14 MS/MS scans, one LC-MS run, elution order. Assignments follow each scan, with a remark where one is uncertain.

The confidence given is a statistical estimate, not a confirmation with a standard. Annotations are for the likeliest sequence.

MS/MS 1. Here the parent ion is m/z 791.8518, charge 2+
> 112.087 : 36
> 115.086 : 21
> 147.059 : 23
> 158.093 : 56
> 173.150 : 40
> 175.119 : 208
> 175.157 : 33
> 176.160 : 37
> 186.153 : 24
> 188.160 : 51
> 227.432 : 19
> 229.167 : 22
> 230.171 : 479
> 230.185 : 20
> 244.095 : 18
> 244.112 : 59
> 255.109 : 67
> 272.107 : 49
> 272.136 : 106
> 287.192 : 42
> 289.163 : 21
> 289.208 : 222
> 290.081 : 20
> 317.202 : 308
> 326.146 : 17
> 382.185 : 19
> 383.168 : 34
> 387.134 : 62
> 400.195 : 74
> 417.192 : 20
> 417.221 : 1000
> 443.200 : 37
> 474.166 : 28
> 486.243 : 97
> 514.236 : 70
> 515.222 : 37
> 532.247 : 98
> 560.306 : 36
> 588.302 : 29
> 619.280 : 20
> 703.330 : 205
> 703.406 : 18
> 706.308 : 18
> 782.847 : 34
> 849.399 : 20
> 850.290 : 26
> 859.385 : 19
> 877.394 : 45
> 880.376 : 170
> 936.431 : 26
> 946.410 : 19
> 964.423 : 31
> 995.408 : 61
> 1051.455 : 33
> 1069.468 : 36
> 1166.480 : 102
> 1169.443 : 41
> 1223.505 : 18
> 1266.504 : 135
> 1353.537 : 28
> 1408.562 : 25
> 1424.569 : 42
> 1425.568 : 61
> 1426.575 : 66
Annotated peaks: y1 = 175.119, y2 = 289.163, y4 = 417.221, y5 = 532.247, y6 = 619.280, y7 = 706.308, y9 = 880.376, y10 = 995.408, y11 = 1169.443, y12 = 1266.504, b1 = 317.202, b3 = 588.302, b4 = 703.330, b6 = 877.394, b7 = 964.423, b8 = 1051.455, b9 = 1166.480, b10 = 1223.505, y1-NH3 = 158.093, y2-NH3 = 272.136, y4-NH3 = 400.195, y5-NH3 = 515.222, b6-H2O = 859.385, b7-H2O = 946.410, a1 = 289.208, a3 = 560.306, a6 = 849.399, a7 = 936.431, parent-H2O²⁺ = 782.847, N[+0.9840]GA internal = 244.095, PC[+71.0371]-CO internal = 244.112, PC[+71.0371] internal = 272.107, C[+71.0371]D internal = 290.081, PC[+71.0371]D internal = 387.134, PC[+71.0371]DS internal = 474.166, imm R-NH3 = 112.087, intact tag = 230.171
Top candidate: [+229.1629]-SPC[+71.0371]DSSSSN[+0.9840]GANR - 90%

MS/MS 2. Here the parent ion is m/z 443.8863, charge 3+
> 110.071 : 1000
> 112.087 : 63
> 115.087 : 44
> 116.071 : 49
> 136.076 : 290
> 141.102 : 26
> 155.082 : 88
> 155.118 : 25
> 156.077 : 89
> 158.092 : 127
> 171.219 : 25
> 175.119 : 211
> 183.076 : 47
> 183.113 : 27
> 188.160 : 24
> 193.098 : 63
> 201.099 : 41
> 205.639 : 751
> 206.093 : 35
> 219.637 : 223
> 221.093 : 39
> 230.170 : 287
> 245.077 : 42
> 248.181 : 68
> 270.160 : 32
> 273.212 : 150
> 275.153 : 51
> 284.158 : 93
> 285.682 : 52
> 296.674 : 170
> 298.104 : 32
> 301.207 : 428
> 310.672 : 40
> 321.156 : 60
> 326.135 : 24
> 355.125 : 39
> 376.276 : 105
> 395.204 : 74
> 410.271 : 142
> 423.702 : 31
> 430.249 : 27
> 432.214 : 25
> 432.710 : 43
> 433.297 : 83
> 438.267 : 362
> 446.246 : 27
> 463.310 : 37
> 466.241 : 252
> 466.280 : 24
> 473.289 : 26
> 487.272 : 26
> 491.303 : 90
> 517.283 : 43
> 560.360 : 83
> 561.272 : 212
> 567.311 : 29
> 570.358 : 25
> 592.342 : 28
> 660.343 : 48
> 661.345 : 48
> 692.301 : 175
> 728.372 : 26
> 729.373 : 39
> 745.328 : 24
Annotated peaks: y1 = 175.119, y3 = 395.204, y4 = 466.241, y6 = 692.301, b1 = 301.207, b2 = 438.267, b2²⁺ = 219.637, b3 = 567.311, b3²⁺ = 284.158, b6²⁺ = 432.710, y1-NH3 = 158.092, y2-NH3 = 321.156, y7-H2O = 745.328, b3-H2O²⁺ = 275.153, b4-H2O²⁺ = 310.672, b6-H2O²⁺ = 423.702, a1 = 273.212, a2 = 410.271, AQ[Ammonia-loss]-CO internal = 155.082, AQ[Ammonia-loss] internal = 183.076, GY-CO internal = 193.098, GY internal = 221.093, AQ[Ammonia-loss]D internal = 298.104, Q[Ammonia-loss]DAG internal = 355.125, imm H = 110.071, imm R-NH3 = 112.087, imm Y = 136.076, intact tag = 230.170
Top candidate: [TMT6plex]-AHEAQ[Ammonia-loss]DAGYR - 55%

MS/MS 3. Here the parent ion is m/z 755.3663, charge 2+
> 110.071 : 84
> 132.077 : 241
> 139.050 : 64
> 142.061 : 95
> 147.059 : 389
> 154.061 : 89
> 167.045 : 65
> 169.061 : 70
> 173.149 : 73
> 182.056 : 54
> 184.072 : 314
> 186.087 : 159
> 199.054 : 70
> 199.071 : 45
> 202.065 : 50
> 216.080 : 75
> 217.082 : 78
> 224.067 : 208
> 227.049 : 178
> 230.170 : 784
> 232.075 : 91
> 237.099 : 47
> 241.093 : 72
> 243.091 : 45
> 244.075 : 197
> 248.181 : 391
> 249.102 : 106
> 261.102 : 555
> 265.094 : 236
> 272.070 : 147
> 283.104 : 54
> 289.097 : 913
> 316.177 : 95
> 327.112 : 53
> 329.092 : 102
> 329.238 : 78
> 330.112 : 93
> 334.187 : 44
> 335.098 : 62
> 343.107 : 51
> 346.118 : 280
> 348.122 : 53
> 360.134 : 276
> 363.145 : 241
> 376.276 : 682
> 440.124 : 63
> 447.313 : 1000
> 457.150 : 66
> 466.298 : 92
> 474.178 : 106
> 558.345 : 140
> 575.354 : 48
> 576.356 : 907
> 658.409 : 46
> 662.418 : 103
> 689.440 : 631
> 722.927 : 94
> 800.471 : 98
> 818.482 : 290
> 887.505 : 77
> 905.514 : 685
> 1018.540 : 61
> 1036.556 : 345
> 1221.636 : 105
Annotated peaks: y1 = 376.276, y2 = 447.313, y3 = 576.356, y4 = 689.440, y5 = 818.482, y6 = 905.514, y7 = 1036.556, y9 = 1221.636, b2 = 289.097, b3 = 346.118, b4 = 474.178, y3-H2O = 558.345, y5-H2O = 800.471, y6-H2O = 887.505, y7-H2O = 1018.540, b2-NH3 = 272.070, b3-NH3 = 329.092, b4-NH3 = 457.150, a2 = 261.102, GQ internal = 186.087, SE-H2O internal = 199.071, SE internal = 217.082, C[+71.0371]G internal = 232.075, MSE-H2O internal = 330.112, MSE internal = 348.122, C[+71.0371]GQ internal = 360.134, intact tag = 230.170
Top candidate: NC[+71.0371]GQMSEIEAK[+229.1629] - 90%

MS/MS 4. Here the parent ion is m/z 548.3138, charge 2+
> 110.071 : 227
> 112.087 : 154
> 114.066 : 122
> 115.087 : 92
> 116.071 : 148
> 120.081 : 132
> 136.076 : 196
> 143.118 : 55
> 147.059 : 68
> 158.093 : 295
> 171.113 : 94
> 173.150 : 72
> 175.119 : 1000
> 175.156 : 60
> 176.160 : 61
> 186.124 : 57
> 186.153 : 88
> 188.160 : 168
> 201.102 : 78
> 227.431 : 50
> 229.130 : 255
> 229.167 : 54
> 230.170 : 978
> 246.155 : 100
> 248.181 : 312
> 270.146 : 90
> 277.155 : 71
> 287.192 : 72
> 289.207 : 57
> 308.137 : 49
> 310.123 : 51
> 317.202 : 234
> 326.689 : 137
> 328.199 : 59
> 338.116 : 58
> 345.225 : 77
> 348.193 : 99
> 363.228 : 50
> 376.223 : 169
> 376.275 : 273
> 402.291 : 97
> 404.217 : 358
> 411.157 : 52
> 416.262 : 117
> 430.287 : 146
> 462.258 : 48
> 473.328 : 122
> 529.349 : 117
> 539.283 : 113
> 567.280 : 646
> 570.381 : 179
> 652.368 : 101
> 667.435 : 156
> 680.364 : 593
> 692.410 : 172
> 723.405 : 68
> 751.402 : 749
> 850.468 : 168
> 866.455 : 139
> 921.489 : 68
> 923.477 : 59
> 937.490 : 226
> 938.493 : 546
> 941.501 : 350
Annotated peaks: y1 = 175.119, y2 = 246.155, y3 = 345.225, y4 = 416.262, y5 = 529.349, y6 = 692.410, b1 = 404.217, b2 = 567.280, b3 = 680.364, b4 = 751.402, b5 = 850.468, y1-NH3 = 158.093, y2-NH3 = 229.130, y3-NH3 = 328.199, a1 = 376.223, a2 = 539.283, a3 = 652.368, a4 = 723.405, AV-CO internal = 143.118, AV internal = 171.113, YI internal = 277.155, YIA internal = 348.193, imm R-NH3 = 112.087, imm Y = 136.076, intact tag = 230.170
Top candidate: [+229.1629]-C[+71.0371]YIAVAR - 90%

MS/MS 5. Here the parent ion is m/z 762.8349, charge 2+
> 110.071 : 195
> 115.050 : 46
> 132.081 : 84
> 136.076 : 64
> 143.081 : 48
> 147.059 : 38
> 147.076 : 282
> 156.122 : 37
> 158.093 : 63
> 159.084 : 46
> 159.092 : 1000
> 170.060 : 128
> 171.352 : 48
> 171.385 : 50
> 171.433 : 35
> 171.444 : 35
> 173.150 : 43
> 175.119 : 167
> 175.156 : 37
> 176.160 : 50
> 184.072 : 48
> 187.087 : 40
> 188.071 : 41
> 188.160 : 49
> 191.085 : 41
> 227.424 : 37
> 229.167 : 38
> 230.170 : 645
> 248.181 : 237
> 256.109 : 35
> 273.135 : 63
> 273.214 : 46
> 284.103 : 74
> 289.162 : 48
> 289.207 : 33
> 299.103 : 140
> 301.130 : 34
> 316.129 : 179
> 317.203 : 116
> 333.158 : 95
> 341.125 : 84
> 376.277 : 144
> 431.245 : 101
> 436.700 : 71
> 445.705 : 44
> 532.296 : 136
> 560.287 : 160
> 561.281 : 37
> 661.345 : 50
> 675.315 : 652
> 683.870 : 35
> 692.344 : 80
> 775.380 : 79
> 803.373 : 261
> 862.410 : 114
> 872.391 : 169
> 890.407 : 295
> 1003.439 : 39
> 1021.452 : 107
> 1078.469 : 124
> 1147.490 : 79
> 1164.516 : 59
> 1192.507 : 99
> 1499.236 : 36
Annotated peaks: y1 = 147.076, y2 = 333.158, b1 = 317.203, b2 = 431.245, b3 = 560.287, b4 = 675.315, b5 = 803.373, b6 = 890.407, b7 = 1021.452, b8 = 1078.469, b9 = 1192.507, y2-NH3 = 316.129, b6-H2O = 872.391, b7-H2O = 1003.439, a1 = 289.207, a3 = 532.296, a5 = 775.380, a6 = 862.410, a9 = 1164.516, NW-CO internal = 273.135, NW internal = 301.130, imm W = 159.092, intact tag = 230.170
Top candidate: [TMT6plex]-SNEDQSMGNWQ - 99%
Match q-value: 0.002

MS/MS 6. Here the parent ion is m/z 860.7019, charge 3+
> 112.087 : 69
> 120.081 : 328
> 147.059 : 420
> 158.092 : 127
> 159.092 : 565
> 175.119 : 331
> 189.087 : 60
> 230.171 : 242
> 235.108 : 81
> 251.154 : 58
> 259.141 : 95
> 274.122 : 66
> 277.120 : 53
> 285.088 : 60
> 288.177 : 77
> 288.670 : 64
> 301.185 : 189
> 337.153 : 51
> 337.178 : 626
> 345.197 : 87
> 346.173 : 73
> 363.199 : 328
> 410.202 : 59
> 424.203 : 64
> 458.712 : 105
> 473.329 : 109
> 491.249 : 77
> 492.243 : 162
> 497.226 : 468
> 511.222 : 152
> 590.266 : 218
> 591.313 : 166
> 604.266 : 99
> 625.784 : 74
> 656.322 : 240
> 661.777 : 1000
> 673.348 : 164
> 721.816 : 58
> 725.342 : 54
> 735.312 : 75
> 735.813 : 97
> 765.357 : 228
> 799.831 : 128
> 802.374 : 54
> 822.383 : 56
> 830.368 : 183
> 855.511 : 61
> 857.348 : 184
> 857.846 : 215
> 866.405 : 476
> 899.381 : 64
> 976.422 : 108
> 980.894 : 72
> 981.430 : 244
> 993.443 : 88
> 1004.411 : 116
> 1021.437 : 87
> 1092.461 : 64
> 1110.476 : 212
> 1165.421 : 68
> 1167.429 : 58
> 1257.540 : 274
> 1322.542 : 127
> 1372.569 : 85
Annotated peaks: y1 = 175.119, y3 = 363.199, y4 = 492.243, y5 = 591.313, y6 = 765.357, y7 = 866.405, y8 = 981.430, y9 = 1110.476, y10 = 1257.540, y11 = 1372.569, b1 = 345.197, b2²⁺ = 251.154, b4 = 673.348, b4²⁺ = 337.178, b5²⁺ = 424.203, b6 = 1021.437, b6²⁺ = 511.222, b7²⁺ = 604.266, b8 = 1322.542, b8²⁺ = 661.777, b9²⁺ = 735.312, b10²⁺ = 799.831, b11²⁺ = 857.348, y1-NH3 = 158.092, y2-NH3 = 259.141, y3-NH3 = 346.173, y9-H2O = 1092.461, y13-H2O²⁺ = 857.846, b4-NH3 = 656.322, b5-NH3 = 830.368, b6-NH3 = 1004.411, a6 = 993.443, ST internal = 189.087, C[+71.0371]V internal = 274.122, FE internal = 277.120, imm R-NH3 = 112.087, imm F = 120.081, imm W = 159.092, intact tag = 230.171, b9²⁺ M+1 = 735.813
Top candidate: [+229.1629]-DRGDC[+71.0371]C[+71.0371]WDFEDTC[+71.0371]VESTR via the M+1 peak - 90%

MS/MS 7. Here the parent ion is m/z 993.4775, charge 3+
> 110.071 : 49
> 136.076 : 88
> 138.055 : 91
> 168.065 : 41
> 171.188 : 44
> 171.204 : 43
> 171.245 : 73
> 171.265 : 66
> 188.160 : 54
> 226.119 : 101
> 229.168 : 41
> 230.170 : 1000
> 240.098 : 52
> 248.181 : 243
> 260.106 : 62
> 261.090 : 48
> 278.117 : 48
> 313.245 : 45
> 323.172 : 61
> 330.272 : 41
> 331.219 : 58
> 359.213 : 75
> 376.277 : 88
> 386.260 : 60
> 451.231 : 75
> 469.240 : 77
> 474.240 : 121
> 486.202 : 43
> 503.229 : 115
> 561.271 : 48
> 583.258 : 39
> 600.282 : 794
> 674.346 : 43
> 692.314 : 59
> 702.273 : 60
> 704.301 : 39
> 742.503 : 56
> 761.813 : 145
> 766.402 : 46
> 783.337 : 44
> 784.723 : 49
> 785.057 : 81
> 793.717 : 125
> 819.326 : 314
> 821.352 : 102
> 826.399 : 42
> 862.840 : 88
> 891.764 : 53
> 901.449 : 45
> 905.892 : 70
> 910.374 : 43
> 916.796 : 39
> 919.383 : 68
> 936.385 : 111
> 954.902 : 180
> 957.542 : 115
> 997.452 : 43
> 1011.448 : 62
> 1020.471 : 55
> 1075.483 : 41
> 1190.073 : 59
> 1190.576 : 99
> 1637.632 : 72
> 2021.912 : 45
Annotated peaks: y2 = 278.117, y4 = 503.229, y5 = 600.282, y6 = 957.542, b1 = 359.213, b2 = 474.240, b3 = 561.271, b4 = 692.314, b5 = 821.352, b6 = 936.385, b10²⁺ = 704.301, b11²⁺ = 761.813, b12 = 1637.632, b12²⁺ = 819.326, b13²⁺ = 862.840, b14²⁺ = 919.383, b15²⁺ = 954.902, b16²⁺ = 1011.448, b17²⁺ = 1190.073, y2-H2O = 260.106, y2-NH3 = 261.090, y4-NH3 = 486.202, y5-NH3 = 583.258, b14-H2O²⁺ = 910.374, a1 = 331.219, PQ internal = 226.119, PPQ internal = 323.172, PPQQ internal = 451.231, intact tag = 230.170, b17²⁺ M+1 = 1190.576
Top candidate: [TMT6plex]-EDSMEDRGEEDDSLAIK[TMT6plex]PPQQM - 99%
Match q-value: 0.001

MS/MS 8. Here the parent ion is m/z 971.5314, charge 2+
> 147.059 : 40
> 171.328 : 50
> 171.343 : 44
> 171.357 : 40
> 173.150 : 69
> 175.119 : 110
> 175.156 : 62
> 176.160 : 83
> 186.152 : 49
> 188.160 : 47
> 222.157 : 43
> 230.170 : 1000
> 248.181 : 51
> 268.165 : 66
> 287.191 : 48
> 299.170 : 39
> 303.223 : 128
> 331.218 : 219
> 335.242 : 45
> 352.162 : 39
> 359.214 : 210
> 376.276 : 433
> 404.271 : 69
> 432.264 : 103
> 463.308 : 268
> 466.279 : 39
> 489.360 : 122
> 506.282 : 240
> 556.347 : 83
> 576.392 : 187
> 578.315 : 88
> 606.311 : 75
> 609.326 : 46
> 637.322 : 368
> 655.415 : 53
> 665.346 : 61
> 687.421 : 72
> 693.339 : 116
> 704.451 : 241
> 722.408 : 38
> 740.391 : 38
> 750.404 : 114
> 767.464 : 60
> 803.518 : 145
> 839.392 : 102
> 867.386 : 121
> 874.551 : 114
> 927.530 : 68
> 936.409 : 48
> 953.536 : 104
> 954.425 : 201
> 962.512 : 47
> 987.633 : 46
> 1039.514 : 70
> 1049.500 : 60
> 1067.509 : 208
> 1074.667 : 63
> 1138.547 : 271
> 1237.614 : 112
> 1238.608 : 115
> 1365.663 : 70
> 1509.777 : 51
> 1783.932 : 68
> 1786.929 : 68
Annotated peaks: y1 = 376.276, y2 = 463.308, y3 = 576.392, y4 = 704.451, y5 = 803.518, y6 = 874.551, y7 = 987.633, y8 = 1074.667, y11 = 1509.777, b1 = 331.218, b2 = 432.264, b3 = 606.311, b4 = 693.339, b5 = 867.386, b6 = 954.425, b7 = 1067.509, b8 = 1138.547, b9 = 1237.614, b10 = 1365.663, y4-NH3 = 687.421, b6-H2O = 936.409, b7-H2O = 1049.500, a1 = 303.223, a2 = 404.271, a3 = 578.315, a4 = 665.346, a5 = 839.392, a7 = 1039.514, parent-NH3²⁺ = 962.512, AVQ internal = 299.170, intact tag = 230.170, b9 M+1 = 1238.608
Top candidate: [+229.1629]-TTC[+71.0371]SC[+71.0371]SLAVQLSK[+229.1629] via the M+1 peak - 90%

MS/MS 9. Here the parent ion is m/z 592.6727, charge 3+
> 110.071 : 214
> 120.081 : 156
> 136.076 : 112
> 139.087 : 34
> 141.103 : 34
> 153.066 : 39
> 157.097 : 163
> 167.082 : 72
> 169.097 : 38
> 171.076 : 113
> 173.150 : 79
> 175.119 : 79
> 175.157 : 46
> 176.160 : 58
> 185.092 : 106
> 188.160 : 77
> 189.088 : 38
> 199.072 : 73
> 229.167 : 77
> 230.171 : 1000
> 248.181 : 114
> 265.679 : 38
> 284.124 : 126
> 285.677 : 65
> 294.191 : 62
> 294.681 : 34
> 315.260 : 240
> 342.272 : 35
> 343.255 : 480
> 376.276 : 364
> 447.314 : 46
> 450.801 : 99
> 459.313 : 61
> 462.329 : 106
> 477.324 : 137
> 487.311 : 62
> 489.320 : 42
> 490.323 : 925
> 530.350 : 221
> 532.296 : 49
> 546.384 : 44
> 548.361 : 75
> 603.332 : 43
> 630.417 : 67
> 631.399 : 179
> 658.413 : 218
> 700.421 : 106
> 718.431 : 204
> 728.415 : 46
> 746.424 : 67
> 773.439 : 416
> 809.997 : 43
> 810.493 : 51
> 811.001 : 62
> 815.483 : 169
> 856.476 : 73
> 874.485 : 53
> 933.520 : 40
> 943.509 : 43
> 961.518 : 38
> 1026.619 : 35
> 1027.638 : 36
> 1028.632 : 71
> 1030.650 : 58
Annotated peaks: -
Top candidate: no peptide assigned

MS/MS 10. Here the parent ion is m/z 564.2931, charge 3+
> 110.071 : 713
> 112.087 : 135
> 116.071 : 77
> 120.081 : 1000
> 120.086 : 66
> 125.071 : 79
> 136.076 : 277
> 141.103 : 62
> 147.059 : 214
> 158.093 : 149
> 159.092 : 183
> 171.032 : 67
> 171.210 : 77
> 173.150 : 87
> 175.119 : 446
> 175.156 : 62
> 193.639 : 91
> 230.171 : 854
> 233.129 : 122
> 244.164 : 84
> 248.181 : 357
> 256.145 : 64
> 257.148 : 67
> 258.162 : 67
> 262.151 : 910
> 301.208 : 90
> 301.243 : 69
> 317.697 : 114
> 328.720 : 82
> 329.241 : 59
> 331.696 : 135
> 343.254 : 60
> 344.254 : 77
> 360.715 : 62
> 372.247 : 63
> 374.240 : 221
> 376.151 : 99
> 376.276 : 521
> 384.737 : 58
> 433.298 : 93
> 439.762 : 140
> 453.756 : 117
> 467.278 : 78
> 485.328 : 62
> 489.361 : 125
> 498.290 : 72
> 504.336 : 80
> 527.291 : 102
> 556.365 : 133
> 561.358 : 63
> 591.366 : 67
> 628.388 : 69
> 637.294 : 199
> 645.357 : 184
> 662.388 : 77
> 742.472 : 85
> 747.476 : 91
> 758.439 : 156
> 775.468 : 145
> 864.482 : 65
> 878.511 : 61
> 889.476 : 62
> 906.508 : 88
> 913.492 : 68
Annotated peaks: y1 = 175.119, y2 = 262.151, y5 = 637.294, b1²⁺ = 193.639, b2²⁺ = 258.162, b3 = 662.388, b3²⁺ = 331.696, b4 = 775.468, b5 = 906.508, b5²⁺ = 453.756, b6²⁺ = 527.291, y1-NH3 = 158.093, b2-NH3 = 498.290, b3-NH3 = 645.357, b4-NH3 = 758.439, b5-NH3 = 889.476, a4 = 747.476, a5 = 878.511, PYD internal = 376.151, imm R-NH3 = 112.087, imm F = 120.081, imm Y = 136.076, intact tag = 230.171
Top candidate: [TMT6plex]-REFIMFPYDSR via the M+1 peak - 99%
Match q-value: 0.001

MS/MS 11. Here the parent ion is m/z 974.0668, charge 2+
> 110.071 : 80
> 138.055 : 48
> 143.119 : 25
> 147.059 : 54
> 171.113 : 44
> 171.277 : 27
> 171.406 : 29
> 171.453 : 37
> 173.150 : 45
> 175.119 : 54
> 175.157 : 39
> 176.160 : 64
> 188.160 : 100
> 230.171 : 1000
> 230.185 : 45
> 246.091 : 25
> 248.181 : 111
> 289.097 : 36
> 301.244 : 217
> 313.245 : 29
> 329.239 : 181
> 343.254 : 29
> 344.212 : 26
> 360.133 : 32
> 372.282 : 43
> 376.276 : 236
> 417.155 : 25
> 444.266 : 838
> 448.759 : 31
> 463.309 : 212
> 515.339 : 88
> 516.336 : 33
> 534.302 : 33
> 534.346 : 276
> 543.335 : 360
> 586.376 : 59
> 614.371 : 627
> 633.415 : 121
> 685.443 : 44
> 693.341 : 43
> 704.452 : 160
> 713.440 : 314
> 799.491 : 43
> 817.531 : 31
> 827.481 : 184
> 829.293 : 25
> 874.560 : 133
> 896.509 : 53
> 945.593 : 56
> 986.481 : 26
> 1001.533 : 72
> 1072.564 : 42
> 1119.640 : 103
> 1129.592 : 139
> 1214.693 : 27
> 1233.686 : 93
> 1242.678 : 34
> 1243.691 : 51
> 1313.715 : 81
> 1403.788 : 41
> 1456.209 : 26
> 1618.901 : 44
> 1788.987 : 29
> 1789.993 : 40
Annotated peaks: y1 = 376.276, y2 = 463.309, y3 = 534.346, y4 = 633.415, y5 = 704.452, y6 = 817.531, y7 = 874.560, y8 = 945.593, y9 = 1119.640, y10 = 1233.686, y12 = 1403.788, b1 = 329.239, b2 = 444.266, b3 = 543.335, b4 = 614.371, b5 = 713.440, b6 = 827.481, b7 = 1001.533, b8 = 1072.564, b9 = 1129.592, b10 = 1242.678, b11 = 1313.715, y3-H2O = 516.336, a1 = 301.244, a3 = 515.339, a4 = 586.376, a5 = 685.443, a6 = 799.491, VA-CO internal = 143.119, VA internal = 171.113, C[+71.0371]A internal = 246.091, NC[+71.0371] internal = 289.097, NC[+71.0371]A internal = 360.133, NC[+71.0371]AG internal = 417.155, intact tag = 230.171, b10 M+1 = 1243.691
Top candidate: [+229.1629]-VDVAVNC[+71.0371]AGIAVASK[+229.1629] via the M+1 peak - 90%

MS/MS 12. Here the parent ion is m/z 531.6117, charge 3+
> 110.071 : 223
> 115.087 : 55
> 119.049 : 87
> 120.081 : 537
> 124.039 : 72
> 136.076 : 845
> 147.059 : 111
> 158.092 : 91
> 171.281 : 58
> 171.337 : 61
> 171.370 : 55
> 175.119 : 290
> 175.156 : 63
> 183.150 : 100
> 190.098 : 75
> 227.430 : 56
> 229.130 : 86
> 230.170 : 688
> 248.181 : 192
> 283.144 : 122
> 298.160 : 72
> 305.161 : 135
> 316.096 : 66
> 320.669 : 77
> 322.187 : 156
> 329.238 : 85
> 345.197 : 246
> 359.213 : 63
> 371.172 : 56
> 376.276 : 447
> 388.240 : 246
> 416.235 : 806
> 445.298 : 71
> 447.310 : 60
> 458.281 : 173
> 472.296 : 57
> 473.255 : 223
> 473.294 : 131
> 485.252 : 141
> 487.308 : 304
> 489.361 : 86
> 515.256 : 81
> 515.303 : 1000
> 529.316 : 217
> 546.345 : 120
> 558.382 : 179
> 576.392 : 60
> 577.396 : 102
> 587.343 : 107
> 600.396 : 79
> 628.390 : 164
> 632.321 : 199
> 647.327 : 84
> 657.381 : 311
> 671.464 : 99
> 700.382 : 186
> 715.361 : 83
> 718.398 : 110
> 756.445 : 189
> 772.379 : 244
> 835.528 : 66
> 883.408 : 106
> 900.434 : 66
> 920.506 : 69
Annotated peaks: y1 = 175.119, y2 = 322.187, y3 = 485.252, y4 = 632.321, b1 = 345.197, b2 = 416.235, b3 = 515.303, b4 = 628.390, b5 = 756.445, y1-NH3 = 158.092, y2-NH3 = 305.161, y5-CH4SO = 715.361, y6-CH4SO = 772.379, y7-CH4SO = 900.434, a2 = 388.240, a3 = 487.308, a4 = 600.396, imm F = 120.081, imm Y = 136.076, intact tag = 230.170
Top candidate: [TMT6plex]-DAVLQGM[Oxidation]FYFR via the M+1 peak - 99%
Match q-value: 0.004

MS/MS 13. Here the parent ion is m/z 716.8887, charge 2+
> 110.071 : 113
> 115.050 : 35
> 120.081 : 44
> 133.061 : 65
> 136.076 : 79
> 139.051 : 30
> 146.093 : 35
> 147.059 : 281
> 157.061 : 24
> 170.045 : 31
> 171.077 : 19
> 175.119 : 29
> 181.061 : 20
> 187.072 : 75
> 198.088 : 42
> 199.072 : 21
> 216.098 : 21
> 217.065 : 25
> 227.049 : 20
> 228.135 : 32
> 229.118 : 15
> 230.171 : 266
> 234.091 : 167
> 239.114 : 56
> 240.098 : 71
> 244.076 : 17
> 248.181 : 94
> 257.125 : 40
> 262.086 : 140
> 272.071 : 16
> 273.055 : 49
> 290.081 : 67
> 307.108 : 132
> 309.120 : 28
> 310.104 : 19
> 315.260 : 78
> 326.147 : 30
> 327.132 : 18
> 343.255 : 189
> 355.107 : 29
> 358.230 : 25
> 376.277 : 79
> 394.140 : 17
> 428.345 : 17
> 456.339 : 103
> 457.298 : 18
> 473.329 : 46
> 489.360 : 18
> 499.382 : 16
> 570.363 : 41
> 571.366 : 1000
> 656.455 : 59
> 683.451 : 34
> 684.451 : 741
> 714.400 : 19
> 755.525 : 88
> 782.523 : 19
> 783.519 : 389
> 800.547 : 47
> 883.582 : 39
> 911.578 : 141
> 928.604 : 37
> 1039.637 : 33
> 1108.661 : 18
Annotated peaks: y1 = 133.061, y2 = 307.108, y3 = 394.140, b1 = 343.255, b2 = 456.339, b3 = 571.366, b4 = 684.451, b5 = 783.519, b6 = 911.578, b7 = 1039.637, y1-H2O = 115.050, y2-NH3 = 290.081, b8-H2O = 1108.661, a1 = 315.260, a2 = 428.345, a4 = 656.455, a5 = 755.525, a6 = 883.582, QS-H2O internal = 198.088, QS internal = 216.098, VQ internal = 228.135, LD internal = 229.118, SC[+71.0371]-CO internal = 234.091, SC[+71.0371]-H2O internal = 244.076, QQ internal = 257.125, SC[+71.0371] internal = 262.086, intact tag = 230.171
Top candidate: [+229.1629]-LLDLVQQSC[+71.0371]N - 90%

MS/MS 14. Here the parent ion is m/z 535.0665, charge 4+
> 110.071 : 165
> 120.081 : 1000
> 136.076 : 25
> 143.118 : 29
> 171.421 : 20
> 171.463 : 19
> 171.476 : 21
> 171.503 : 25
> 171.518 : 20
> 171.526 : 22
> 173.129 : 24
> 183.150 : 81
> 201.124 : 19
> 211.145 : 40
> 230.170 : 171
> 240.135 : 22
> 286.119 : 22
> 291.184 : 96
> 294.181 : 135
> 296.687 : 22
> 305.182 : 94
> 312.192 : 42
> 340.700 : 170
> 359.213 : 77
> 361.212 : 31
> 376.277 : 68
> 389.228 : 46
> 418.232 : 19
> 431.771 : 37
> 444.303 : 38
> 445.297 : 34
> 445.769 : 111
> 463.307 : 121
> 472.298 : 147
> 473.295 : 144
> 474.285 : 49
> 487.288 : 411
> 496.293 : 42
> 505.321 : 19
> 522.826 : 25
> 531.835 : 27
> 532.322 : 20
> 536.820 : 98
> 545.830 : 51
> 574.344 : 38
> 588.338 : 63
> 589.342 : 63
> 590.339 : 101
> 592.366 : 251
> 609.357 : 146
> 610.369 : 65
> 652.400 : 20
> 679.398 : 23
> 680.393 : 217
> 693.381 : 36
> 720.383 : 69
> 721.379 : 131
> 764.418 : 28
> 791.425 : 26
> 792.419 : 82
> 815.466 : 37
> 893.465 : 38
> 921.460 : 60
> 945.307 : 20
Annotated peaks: -
Top candidate: none found

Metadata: Material from Homo sapiens was analysed. Experimental condition: strain: HUDEP2; material: cells; mixed conditions: wild type and HBB knockout. Proteins were proteolysed with trypsin. Peptides were fragmented with HCD and the spectra were recorded on LTQ Orbitrap.